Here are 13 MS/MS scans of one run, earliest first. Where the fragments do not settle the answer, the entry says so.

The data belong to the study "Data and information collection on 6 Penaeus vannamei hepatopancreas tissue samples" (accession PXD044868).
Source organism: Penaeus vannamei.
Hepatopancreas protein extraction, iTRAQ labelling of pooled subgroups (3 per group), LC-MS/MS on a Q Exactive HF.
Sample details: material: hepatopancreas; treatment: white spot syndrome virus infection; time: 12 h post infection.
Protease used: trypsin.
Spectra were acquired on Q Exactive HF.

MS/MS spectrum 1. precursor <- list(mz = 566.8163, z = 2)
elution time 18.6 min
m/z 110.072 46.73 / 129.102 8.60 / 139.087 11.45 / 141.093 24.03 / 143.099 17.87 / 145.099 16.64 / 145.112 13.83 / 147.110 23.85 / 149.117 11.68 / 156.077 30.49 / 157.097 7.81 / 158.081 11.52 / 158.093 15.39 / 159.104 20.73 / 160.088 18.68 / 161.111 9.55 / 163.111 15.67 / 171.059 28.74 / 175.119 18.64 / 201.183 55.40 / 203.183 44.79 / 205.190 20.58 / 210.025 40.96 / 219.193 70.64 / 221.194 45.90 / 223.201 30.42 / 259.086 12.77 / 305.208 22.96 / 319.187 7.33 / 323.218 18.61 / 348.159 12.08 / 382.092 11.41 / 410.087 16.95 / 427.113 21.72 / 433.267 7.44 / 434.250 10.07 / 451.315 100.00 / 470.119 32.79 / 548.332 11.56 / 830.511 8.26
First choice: (+304.21)-RGHGTGSR isolated at M+1 [15%]; alternatively (+304.21)-QATSIATH [15%]
Interpreted peaks for the leading candidate:
m/z 110.072 46.73 <H immonium> / 129.102 8.60 <none> / 139.087 11.45 <none> / 141.093 24.03 <none> / 143.099 17.87 <none> / 145.099 16.64 <none> / 145.112 13.83 <none> / 147.110 23.85 <none> / 149.117 11.68 <none> / 156.077 30.49 <none> / 157.097 7.81 <none> / 158.081 11.52 <none> / 158.093 15.39 <y1-NH3> / 159.104 20.73 <none> / 160.088 18.68 <none> / 161.111 9.55 <none> / 163.111 15.67 <none> / 171.059 28.74 <none> / 175.119 18.64 <y1> / 201.183 55.40 <none> / 203.183 44.79 <none> / 205.190 20.58 <none> / 210.025 40.96 <none> / 219.193 70.64 <none> / 221.194 45.90 <none> / 223.201 30.42 <none> / 259.086 12.77 <none> / 305.208 22.96 <none> / 319.187 7.33 <none> / 323.218 18.61 <none> / 348.159 12.08 <none> / 382.092 11.41 <none> / 410.087 16.95 <none> / 427.113 21.72 <none> / 433.267 7.44 <none> / 434.250 10.07 <none> / 451.315 100.00 <none> / 470.119 32.79 <none> / 548.332 11.56 <none> / 830.511 8.26 <none>

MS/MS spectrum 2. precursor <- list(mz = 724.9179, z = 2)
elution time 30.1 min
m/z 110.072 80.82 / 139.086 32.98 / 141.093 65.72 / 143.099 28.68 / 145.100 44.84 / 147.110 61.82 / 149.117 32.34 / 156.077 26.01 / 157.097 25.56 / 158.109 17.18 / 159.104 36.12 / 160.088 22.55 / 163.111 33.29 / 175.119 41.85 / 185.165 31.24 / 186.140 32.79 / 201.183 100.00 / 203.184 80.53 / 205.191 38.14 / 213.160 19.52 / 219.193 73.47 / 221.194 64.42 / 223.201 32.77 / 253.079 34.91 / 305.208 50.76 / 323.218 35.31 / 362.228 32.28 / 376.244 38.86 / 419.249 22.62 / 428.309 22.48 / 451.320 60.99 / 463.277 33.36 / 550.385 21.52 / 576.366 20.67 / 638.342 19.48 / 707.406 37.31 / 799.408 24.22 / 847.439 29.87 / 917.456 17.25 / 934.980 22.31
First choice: IVSALADNDVK(+304.21) [50%]; alternatively (+304.21)-NLSARQGSRR [10%]
Interpreted peaks for the leading candidate:
m/z 110.072 80.82 <none> / 139.086 32.98 <none> / 141.093 65.72 <none> / 143.099 28.68 <none> / 145.100 44.84 <none> / 147.110 61.82 <none> / 149.117 32.34 <none> / 156.077 26.01 <none> / 157.097 25.56 <none> / 158.109 17.18 <none> / 159.104 36.12 <none> / 160.088 22.55 <none> / 163.111 33.29 <none> / 175.119 41.85 <none> / 185.165 31.24 <a2> / 186.140 32.79 <none> / 201.183 100.00 <none> / 203.184 80.53 <none> / 205.191 38.14 <none> / 213.160 19.52 <b2> / 219.193 73.47 <none> / 221.194 64.42 <none> / 223.201 32.77 <none> / 253.079 34.91 <none> / 305.208 50.76 <none> / 323.218 35.31 <none> / 362.228 32.28 <none> / 376.244 38.86 <none> / 419.249 22.62 <none> / 428.309 22.48 <none> / 451.320 60.99 <y1> / 463.277 33.36 <none> / 550.385 21.52 <y2> / 576.366 20.67 <none> / 638.342 19.48 <none> / 707.406 37.31 <none> / 799.408 24.22 <none> / 847.439 29.87 <none> / 917.456 17.25 <none> / 934.980 22.31 <none>

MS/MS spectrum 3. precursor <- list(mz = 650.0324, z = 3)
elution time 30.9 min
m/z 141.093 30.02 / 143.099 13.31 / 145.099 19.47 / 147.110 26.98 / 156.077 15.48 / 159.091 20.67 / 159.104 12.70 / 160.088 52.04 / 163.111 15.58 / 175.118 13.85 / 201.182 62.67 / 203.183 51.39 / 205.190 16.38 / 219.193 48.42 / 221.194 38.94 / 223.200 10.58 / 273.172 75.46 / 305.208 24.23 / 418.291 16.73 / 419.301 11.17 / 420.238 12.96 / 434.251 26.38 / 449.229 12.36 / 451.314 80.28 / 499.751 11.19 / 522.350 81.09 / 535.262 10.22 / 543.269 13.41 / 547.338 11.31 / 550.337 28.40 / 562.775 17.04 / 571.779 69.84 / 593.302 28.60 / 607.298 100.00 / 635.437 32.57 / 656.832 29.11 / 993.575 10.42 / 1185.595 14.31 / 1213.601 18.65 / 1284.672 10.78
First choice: (+304.21)-RFC(+57.02)ETSGAVLAK(+304.21) isolated at M+1 [99%]
Interpreted peaks:
m/z 141.093 30.02 <none> / 143.099 13.31 <none> / 145.099 19.47 <none> / 147.110 26.98 <none> / 156.077 15.48 <none> / 159.091 20.67 <none> / 159.104 12.70 <none> / 160.088 52.04 <none> / 163.111 15.58 <none> / 175.118 13.85 <none> / 201.182 62.67 <none> / 203.183 51.39 <none> / 205.190 16.38 <none> / 219.193 48.42 <none> / 221.194 38.94 <none> / 223.200 10.58 <none> / 273.172 75.46 <none> / 305.208 24.23 <none> / 418.291 16.73 <none> / 419.301 11.17 <none> / 420.238 12.96 <none> / 434.251 26.38 <none> / 449.229 12.36 <b4++> / 451.314 80.28 <y1> / 499.751 11.19 <b5++> / 522.350 81.09 <y2> / 535.262 10.22 <none> / 543.269 13.41 <b6++> / 547.338 11.31 <none> / 550.337 28.40 <none> / 562.775 17.04 <b7-H2O++> / 571.779 69.84 <b7++> / 593.302 28.60 <none> / 607.298 100.00 <b8++> / 635.437 32.57 <y3> / 656.832 29.11 <b9++> / 993.575 10.42 <none> / 1185.595 14.31 <none> / 1213.601 18.65 <none> / 1284.672 10.78 <none>

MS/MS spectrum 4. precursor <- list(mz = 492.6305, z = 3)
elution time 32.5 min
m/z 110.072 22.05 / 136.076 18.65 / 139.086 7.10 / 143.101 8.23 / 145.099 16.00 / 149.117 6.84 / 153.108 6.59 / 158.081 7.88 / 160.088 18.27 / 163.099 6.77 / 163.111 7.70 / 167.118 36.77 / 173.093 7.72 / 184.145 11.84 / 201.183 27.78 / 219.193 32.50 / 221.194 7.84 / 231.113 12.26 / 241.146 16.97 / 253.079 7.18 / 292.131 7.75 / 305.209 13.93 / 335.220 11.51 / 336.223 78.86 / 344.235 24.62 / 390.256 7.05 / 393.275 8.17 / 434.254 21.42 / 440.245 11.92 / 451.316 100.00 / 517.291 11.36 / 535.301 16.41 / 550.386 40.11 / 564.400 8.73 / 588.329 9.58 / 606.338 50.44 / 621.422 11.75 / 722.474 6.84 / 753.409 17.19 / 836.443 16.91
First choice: (+304.21)-ETAFTAVK(+304.21) isolated at M+1 [99%]
Interpreted peaks:
m/z 110.072 22.05 <none> / 136.076 18.65 <none> / 139.086 7.10 <none> / 143.101 8.23 <none> / 145.099 16.00 <none> / 149.117 6.84 <none> / 153.108 6.59 <none> / 158.081 7.88 <none> / 160.088 18.27 <none> / 163.099 6.77 <none> / 163.111 7.70 <none> / 167.118 36.77 <none> / 173.093 7.72 <none> / 184.145 11.84 <none> / 201.183 27.78 <none> / 219.193 32.50 <none> / 221.194 7.84 <none> / 231.113 12.26 <none> / 241.146 16.97 <none> / 253.079 7.18 <none> / 292.131 7.75 <none> / 305.209 13.93 <tag ion> / 335.220 11.51 <none> / 336.223 78.86 <none> / 344.235 24.62 <none> / 390.256 7.05 <none> / 393.275 8.17 <none> / 434.254 21.42 <b1> / 440.245 11.92 <none> / 451.316 100.00 <y1> / 517.291 11.36 <b2-H2O> / 535.301 16.41 <b2> / 550.386 40.11 <y2> / 564.400 8.73 <none> / 588.329 9.58 <b3-H2O> / 606.338 50.44 <b3> / 621.422 11.75 <y3> / 722.474 6.84 <y4> / 753.409 17.19 <b4> / 836.443 16.91 <b5-H2O>

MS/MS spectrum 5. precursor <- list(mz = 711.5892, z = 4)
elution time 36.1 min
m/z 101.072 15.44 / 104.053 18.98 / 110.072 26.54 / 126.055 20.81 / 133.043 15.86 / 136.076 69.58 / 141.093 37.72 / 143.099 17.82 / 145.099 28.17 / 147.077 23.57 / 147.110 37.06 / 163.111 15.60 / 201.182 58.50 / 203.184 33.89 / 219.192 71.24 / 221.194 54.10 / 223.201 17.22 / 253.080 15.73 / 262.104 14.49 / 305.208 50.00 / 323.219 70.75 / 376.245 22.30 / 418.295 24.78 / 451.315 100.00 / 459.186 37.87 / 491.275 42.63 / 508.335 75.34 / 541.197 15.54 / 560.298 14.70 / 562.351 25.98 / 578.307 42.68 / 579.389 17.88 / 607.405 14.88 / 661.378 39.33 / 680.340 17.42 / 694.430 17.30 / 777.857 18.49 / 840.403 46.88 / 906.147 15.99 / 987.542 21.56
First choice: (+304.21)-DYIHFTQDDN(+0.98)QGC(+57.02)YSSVGK(+304.21) [50%]; alternatively (+304.21)-DYIHFTQ(+0.98)DDNQGC(+57.02)YSSVGK(+304.21) [10%]
Interpreted peaks for the leading candidate:
m/z 101.072 15.44 <Q immonium> / 104.053 18.98 <none> / 110.072 26.54 <H immonium> / 126.055 20.81 <none> / 133.043 15.86 <C(cam) immonium> / 136.076 69.58 <Y immonium> / 141.093 37.72 <none> / 143.099 17.82 <none> / 145.099 28.17 <none> / 147.077 23.57 <none> / 147.110 37.06 <none> / 163.111 15.60 <none> / 201.182 58.50 <none> / 203.184 33.89 <none> / 219.192 71.24 <none> / 221.194 54.10 <none> / 223.201 17.22 <none> / 253.080 15.73 <none> / 262.104 14.49 <none> / 305.208 50.00 <tag ion> / 323.219 70.75 <none> / 376.245 22.30 <none> / 418.295 24.78 <none> / 451.315 100.00 <y1> / 459.186 37.87 <none> / 491.275 42.63 <none> / 508.335 75.34 <y2> / 541.197 15.54 <none> / 560.298 14.70 <none> / 562.351 25.98 <none> / 578.307 42.68 <none> / 579.389 17.88 <none> / 607.405 14.88 <y3> / 661.378 39.33 <none> / 680.340 17.42 <none> / 694.430 17.30 <y4> / 777.857 18.49 <b10++> / 840.403 46.88 <none> / 906.147 15.99 <none> / 987.542 21.56 <none>

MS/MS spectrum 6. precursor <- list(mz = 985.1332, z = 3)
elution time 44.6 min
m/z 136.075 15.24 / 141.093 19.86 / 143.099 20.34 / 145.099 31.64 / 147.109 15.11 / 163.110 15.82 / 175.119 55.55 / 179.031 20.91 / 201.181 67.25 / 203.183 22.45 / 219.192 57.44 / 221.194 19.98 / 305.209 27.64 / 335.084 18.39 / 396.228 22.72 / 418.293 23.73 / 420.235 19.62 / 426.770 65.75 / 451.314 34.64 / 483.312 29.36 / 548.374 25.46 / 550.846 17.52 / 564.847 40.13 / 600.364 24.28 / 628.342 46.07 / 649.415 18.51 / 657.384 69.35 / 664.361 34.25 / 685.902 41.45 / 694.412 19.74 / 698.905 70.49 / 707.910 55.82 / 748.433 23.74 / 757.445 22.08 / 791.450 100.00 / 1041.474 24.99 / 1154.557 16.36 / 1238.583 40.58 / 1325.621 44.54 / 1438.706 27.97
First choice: (+304.21)-DAYGQN(+0.98)DIEDSM(+15.99)IC(+57.02)AGVPEGGK(+304.21) isolated at M+2 [35%]; alternatively (+304.21)-DAYGQNDIEDSM(+15.99)IC(+57.02)AGVPEGGK(+304.21) isolated at M+3 [5%]; alternatively (+304.21)-DAYGQ(+0.98)NDIEDSM(+15.99)IC(+57.02)AGVPEGGK(+304.21) isolated at M+2 [5%]
Interpreted peaks for the leading candidate:
m/z 136.075 15.24 <Y immonium> / 141.093 19.86 <none> / 143.099 20.34 <none> / 145.099 31.64 <none> / 147.109 15.11 <none> / 163.110 15.82 <none> / 175.119 55.55 <none> / 179.031 20.91 <none> / 201.181 67.25 <none> / 203.183 22.45 <none> / 219.192 57.44 <none> / 221.194 19.98 <none> / 305.209 27.64 <tag ion> / 335.084 18.39 <none> / 396.228 22.72 <y5++> / 418.293 23.73 <none> / 420.235 19.62 <b1> / 426.770 65.75 <none> / 451.314 34.64 <y1> / 483.312 29.36 <none> / 548.374 25.46 <none> / 550.846 17.52 <none> / 564.847 40.13 <none> / 600.364 24.28 <none> / 628.342 46.07 <none> / 649.415 18.51 <none> / 657.384 69.35 <none> / 664.361 34.25 <none> / 685.902 41.45 <none> / 694.412 19.74 <none> / 698.905 70.49 <none> / 707.910 55.82 <none> / 748.433 23.74 <none> / 757.445 22.08 <none> / 791.450 100.00 <y5> / 1041.474 24.99 <none> / 1154.557 16.36 <none> / 1238.583 40.58 <none> / 1325.621 44.54 <none> / 1438.706 27.97 <none>

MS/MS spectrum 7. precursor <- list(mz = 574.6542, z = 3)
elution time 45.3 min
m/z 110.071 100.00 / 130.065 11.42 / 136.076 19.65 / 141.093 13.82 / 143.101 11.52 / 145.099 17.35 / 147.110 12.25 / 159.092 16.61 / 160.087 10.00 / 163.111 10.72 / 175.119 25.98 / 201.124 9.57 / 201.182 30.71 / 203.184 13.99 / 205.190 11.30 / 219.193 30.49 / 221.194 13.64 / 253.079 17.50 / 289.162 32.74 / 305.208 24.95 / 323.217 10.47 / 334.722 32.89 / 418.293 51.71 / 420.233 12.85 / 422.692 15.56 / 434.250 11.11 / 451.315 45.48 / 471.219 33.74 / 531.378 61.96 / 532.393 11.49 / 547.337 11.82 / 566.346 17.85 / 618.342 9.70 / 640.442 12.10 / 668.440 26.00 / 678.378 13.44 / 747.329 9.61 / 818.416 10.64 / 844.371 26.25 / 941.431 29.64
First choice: (+304.21)-LLHLPPLDDDNR [99%]
Interpreted peaks:
m/z 110.071 100.00 <H immonium> / 130.065 11.42 <none> / 136.076 19.65 <none> / 141.093 13.82 <none> / 143.101 11.52 <none> / 145.099 17.35 <none> / 147.110 12.25 <none> / 159.092 16.61 <none> / 160.087 10.00 <none> / 163.111 10.72 <none> / 175.119 25.98 <y1> / 201.124 9.57 <none> / 201.182 30.71 <none> / 203.184 13.99 <none> / 205.190 11.30 <none> / 219.193 30.49 <none> / 221.194 13.64 <none> / 253.079 17.50 <none> / 289.162 32.74 <y2> / 305.208 24.95 <none> / 323.217 10.47 <none> / 334.722 32.89 <b3++> / 418.293 51.71 <b1> / 420.233 12.85 <none> / 422.692 15.56 <y7++> / 434.250 11.11 <none> / 451.315 45.48 <none> / 471.219 33.74 <y8++> / 531.378 61.96 <b2> / 532.393 11.49 <none> / 547.337 11.82 <none> / 566.346 17.85 <none> / 618.342 9.70 <none> / 640.442 12.10 <a3> / 668.440 26.00 <b3> / 678.378 13.44 <none> / 747.329 9.61 <y6> / 818.416 10.64 <none> / 844.371 26.25 <y7> / 941.431 29.64 <y8>

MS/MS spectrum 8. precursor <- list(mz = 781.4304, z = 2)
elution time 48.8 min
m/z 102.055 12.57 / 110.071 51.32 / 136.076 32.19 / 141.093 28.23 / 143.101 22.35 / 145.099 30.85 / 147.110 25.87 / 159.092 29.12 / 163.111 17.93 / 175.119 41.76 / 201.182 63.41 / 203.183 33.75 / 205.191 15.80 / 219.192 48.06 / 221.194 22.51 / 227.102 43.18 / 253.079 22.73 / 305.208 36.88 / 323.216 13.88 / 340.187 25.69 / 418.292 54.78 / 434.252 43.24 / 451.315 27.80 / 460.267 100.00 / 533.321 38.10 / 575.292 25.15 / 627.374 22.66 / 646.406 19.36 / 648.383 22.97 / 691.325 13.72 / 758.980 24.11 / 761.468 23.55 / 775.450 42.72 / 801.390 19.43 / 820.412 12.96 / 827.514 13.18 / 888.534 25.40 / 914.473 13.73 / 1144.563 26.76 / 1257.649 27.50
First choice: (+304.21)-LTELPEN(+0.98)VWR [99%]
Interpreted peaks:
m/z 102.055 12.57 <E immonium> / 110.071 51.32 <none> / 136.076 32.19 <none> / 141.093 28.23 <none> / 143.101 22.35 <none> / 145.099 30.85 <none> / 147.110 25.87 <none> / 159.092 29.12 <W immonium> / 163.111 17.93 <none> / 175.119 41.76 <y1> / 201.182 63.41 <none> / 203.183 33.75 <none> / 205.191 15.80 <none> / 219.192 48.06 <none> / 221.194 22.51 <none> / 227.102 43.18 <none> / 253.079 22.73 <none> / 305.208 36.88 <none> / 323.216 13.88 <none> / 340.187 25.69 <int ELP> / 418.292 54.78 <b1> / 434.252 43.24 <none> / 451.315 27.80 <none> / 460.267 100.00 <y3> / 533.321 38.10 <none> / 575.292 25.15 <y4> / 627.374 22.66 <none> / 646.406 19.36 <none> / 648.383 22.97 <b3> / 691.325 13.72 <none> / 758.980 24.11 <none> / 761.468 23.55 <b4> / 775.450 42.72 <none> / 801.390 19.43 <y6> / 820.412 12.96 <none> / 827.514 13.18 <none> / 888.534 25.40 <none> / 914.473 13.73 <y7> / 1144.563 26.76 <y9> / 1257.649 27.50 <none>

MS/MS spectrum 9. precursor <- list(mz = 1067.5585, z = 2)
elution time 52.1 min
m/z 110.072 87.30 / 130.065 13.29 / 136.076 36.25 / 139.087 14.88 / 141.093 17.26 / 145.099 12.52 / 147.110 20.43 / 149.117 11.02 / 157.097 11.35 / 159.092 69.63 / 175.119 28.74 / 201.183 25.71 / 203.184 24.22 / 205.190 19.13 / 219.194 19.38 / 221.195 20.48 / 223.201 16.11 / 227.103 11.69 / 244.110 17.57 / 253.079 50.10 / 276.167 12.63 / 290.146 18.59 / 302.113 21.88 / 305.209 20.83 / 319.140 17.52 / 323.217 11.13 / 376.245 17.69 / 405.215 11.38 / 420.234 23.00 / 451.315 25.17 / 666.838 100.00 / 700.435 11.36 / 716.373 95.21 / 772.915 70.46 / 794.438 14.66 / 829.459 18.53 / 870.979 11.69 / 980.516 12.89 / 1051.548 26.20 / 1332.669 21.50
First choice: (+304.21)-AGVVRDDEADVLLTGWN [90%]
Interpreted peaks:
m/z 110.072 87.30 <none> / 130.065 13.29 <none> / 136.076 36.25 <none> / 139.087 14.88 <none> / 141.093 17.26 <none> / 145.099 12.52 <none> / 147.110 20.43 <none> / 149.117 11.02 <none> / 157.097 11.35 <int GV> / 159.092 69.63 <W immonium> / 175.119 28.74 <none> / 201.183 25.71 <none> / 203.184 24.22 <none> / 205.190 19.13 <none> / 219.194 19.38 <none> / 221.195 20.48 <none> / 223.201 16.11 <none> / 227.103 11.69 <none> / 244.110 17.57 <int GW> / 253.079 50.10 <none> / 276.167 12.63 <none> / 290.146 18.59 <none> / 302.113 21.88 <y2-NH3> / 305.209 20.83 <none> / 319.140 17.52 <y2> / 323.217 11.13 <none> / 376.245 17.69 <none> / 405.215 11.38 <none> / 420.234 23.00 <none> / 451.315 25.17 <none> / 666.838 100.00 <b10++> / 700.435 11.36 <none> / 716.373 95.21 <b11++> / 772.915 70.46 <b12++> / 794.438 14.66 <none> / 829.459 18.53 <b13++> / 870.979 11.69 <b14-H2O++> / 980.516 12.89 <none> / 1051.548 26.20 <none> / 1332.669 21.50 <b10>

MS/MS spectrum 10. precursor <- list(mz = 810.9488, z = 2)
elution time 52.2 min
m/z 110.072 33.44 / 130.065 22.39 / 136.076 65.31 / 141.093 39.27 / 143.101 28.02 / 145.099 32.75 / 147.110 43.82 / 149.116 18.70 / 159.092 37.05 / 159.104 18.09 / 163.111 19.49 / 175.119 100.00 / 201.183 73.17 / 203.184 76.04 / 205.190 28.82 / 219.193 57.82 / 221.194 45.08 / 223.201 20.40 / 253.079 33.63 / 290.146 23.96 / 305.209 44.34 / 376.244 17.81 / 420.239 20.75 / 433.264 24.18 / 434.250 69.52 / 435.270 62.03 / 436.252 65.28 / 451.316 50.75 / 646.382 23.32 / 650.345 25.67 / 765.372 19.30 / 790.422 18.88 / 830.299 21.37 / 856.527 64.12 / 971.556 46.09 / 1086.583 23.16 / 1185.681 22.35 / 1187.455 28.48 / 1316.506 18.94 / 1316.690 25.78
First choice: (+304.21)-MVDN(+0.98)EVLNILR [99%]
Interpreted peaks:
m/z 110.072 33.44 <none> / 130.065 22.39 <none> / 136.076 65.31 <none> / 141.093 39.27 <none> / 143.101 28.02 <none> / 145.099 32.75 <none> / 147.110 43.82 <none> / 149.116 18.70 <none> / 159.092 37.05 <none> / 159.104 18.09 <none> / 163.111 19.49 <none> / 175.119 100.00 <y1> / 201.183 73.17 <none> / 203.184 76.04 <none> / 205.190 28.82 <none> / 219.193 57.82 <none> / 221.194 45.08 <none> / 223.201 20.40 <none> / 253.079 33.63 <none> / 290.146 23.96 <none> / 305.209 44.34 <none> / 376.244 17.81 <none> / 420.239 20.75 <none> / 433.264 24.18 <none> / 434.250 69.52 <none> / 435.270 62.03 <none> / 436.252 65.28 <b1> / 451.316 50.75 <none> / 646.382 23.32 <none> / 650.345 25.67 <b3> / 765.372 19.30 <b4> / 790.422 18.88 <none> / 830.299 21.37 <none> / 856.527 64.12 <y7> / 971.556 46.09 <y8> / 1086.583 23.16 <y9> / 1185.681 22.35 <none> / 1187.455 28.48 <none> / 1316.506 18.94 <none> / 1316.690 25.78 <b9-NH3>

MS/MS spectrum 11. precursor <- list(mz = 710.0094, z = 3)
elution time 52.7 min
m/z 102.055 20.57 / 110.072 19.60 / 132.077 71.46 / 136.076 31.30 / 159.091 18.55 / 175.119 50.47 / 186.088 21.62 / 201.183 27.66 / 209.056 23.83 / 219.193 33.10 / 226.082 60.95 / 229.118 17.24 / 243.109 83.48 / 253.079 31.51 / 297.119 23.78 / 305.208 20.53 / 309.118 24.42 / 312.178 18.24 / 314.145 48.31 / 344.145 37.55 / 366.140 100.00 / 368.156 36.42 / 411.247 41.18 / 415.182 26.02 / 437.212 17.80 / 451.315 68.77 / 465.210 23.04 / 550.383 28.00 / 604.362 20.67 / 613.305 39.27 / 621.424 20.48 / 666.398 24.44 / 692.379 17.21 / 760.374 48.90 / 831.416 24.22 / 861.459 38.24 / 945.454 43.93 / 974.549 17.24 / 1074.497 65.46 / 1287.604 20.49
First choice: NQALDDLANVENAFSDVHR [99%]
Interpreted peaks:
m/z 102.055 20.57 <E immonium> / 110.072 19.60 <H immonium> / 132.077 71.46 <none> / 136.076 31.30 <none> / 159.091 18.55 <none> / 175.119 50.47 <y1> / 186.088 21.62 <int AN> / 201.183 27.66 <none> / 209.056 23.83 <none> / 219.193 33.10 <none> / 226.082 60.95 <b2-NH3> / 229.118 17.24 <int LD> / 243.109 83.48 <b2> / 253.079 31.51 <none> / 297.119 23.78 <b3-NH3> / 305.208 20.53 <none> / 309.118 24.42 <none> / 312.178 18.24 <y2> / 314.145 48.31 <b3> / 344.145 37.55 <int LDD> / 366.140 100.00 <none> / 368.156 36.42 <none> / 411.247 41.18 <y3> / 415.182 26.02 <int ALDD> / 437.212 17.80 <none> / 451.315 68.77 <none> / 465.210 23.04 <none> / 550.383 28.00 <none> / 604.362 20.67 <none> / 613.305 39.27 <y5> / 621.424 20.48 <none> / 666.398 24.44 <none> / 692.379 17.21 <none> / 760.374 48.90 <y6> / 831.416 24.22 <y7> / 861.459 38.24 <none> / 945.454 43.93 <y8> / 974.549 17.24 <none> / 1074.497 65.46 <y9> / 1287.604 20.49 <y11>

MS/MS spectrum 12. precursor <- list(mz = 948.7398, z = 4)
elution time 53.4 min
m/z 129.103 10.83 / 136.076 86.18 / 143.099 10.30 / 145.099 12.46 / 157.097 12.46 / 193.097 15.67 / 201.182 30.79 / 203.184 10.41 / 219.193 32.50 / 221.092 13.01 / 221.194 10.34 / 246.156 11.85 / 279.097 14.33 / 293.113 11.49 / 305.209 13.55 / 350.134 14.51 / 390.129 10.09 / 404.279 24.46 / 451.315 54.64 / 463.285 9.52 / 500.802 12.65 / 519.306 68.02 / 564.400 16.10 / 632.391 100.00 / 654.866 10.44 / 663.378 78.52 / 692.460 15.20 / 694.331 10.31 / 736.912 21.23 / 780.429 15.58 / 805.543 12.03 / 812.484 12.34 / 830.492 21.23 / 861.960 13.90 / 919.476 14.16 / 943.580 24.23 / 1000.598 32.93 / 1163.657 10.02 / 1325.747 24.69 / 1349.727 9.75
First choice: unknown

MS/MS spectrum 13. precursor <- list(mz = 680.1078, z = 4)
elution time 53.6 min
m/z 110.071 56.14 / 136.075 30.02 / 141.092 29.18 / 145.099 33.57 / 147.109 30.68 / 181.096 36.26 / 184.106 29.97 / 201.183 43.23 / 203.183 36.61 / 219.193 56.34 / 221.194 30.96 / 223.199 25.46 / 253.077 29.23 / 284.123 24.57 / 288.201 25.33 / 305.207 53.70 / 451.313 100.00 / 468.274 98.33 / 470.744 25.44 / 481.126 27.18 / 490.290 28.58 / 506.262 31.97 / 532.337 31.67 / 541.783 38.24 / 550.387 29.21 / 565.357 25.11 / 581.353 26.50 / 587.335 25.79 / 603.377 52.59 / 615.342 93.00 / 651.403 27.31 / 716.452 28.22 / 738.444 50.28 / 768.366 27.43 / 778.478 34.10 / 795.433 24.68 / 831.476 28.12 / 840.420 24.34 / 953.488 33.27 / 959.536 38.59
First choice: (+304.21)-YFPTAPGEYALHILC(+57.02)N(+0.98)NK(+304.21) [75%]; alternatively (+304.21)-YFPTAPGEYALHILC(+57.02)NN(+0.98)K(+304.21) [5%]
Interpreted peaks for the leading candidate:
m/z 110.071 56.14 <H immonium> / 136.075 30.02 <Y immonium> / 141.092 29.18 <none> / 145.099 33.57 <none> / 147.109 30.68 <none> / 181.096 36.26 <none> / 184.106 29.97 <none> / 201.183 43.23 <none> / 203.183 36.61 <none> / 219.193 56.34 <none> / 221.194 30.96 <none> / 223.199 25.46 <none> / 253.077 29.23 <none> / 284.123 24.57 <int PGE> / 288.201 25.33 <none> / 305.207 53.70 <none> / 451.313 100.00 <y1> / 468.274 98.33 <b1> / 470.744 25.44 <none> / 481.126 27.18 <none> / 490.290 28.58 <none> / 506.262 31.97 <none> / 532.337 31.67 <none> / 541.783 38.24 <none> / 550.387 29.21 <none> / 565.357 25.11 <y2> / 581.353 26.50 <none> / 587.335 25.79 <a2> / 603.377 52.59 <none> / 615.342 93.00 <b2> / 651.403 27.31 <none> / 716.452 28.22 <none> / 738.444 50.28 <none> / 768.366 27.43 <none> / 778.478 34.10 <none> / 795.433 24.68 <b4-H2O> / 831.476 28.12 <none> / 840.420 24.34 <y4> / 953.488 33.27 <y5> / 959.536 38.59 <none>